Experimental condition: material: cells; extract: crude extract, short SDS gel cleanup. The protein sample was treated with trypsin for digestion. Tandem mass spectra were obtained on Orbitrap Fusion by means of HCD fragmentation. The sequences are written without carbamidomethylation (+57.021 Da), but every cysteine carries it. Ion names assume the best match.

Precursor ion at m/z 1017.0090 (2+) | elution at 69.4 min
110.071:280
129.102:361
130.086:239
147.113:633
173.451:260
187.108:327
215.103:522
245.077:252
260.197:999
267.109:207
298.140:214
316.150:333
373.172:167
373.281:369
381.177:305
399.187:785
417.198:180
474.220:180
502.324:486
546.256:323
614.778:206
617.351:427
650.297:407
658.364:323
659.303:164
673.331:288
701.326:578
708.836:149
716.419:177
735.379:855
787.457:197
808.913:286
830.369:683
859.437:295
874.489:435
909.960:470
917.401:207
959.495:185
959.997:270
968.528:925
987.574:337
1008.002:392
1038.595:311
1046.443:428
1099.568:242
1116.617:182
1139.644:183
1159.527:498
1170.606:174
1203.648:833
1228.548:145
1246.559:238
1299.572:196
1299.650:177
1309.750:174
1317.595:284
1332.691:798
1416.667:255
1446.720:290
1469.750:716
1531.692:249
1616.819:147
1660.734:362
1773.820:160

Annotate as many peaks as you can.
* 110.071 = imm. H
* 129.102 = y1-18
* 130.086 = y1-17
* 147.113 = y1
* 187.108 = a2
* 215.103 = b2
* 245.077 = int(DE)
* 260.197 = y2
* 267.109 = int(HE)
* 298.140 = b3-18
* 316.150 = b3
* 373.172 = int(SAVD)
* 373.281 = y3
* 399.187 = b4-18
* 417.198 = b4
* 502.324 = y4
* 546.256 = b5-18
* 614.778 = b11-18^2+
* 617.351 = y5
* 650.297 = b12-18^2+
* 659.303 = b12^2+
* 673.331 = a6
* 701.326 = b6
* 708.836 = b13^2+
* 716.419 = y6
* 735.379 = y13^2+
* 787.457 = y7
* 808.913 = y14^2+
* 830.369 = b7
* 859.437 = y15^2+
* 874.489 = y8
* 909.960 = y16^2+
* 917.401 = b8
* 959.495 = y17^2+
* 959.997 = y17^2+ isotope
* 987.574 = y9
* 1008.002 = precursor-18^2+
* 1046.443 = b9
* 1116.617 = y10
* 1159.527 = b10
* 1203.648 = y11
* 1228.548 = b11-18
* 1246.559 = b11
* 1317.595 = b12
* 1332.691 = y12
* 1416.667 = b13
* 1469.750 = y13
* 1531.692 = b14
* 1616.819 = y14
* 1660.734 = b15
* 1773.820 = b16

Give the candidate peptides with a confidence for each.
- DVTTFHESELSAVDEILK (0.99)

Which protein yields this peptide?
Methionine--tRNA ligase (metG, A0AA86AME8, Sulfurospirillum multivorans), residues 377 to 394.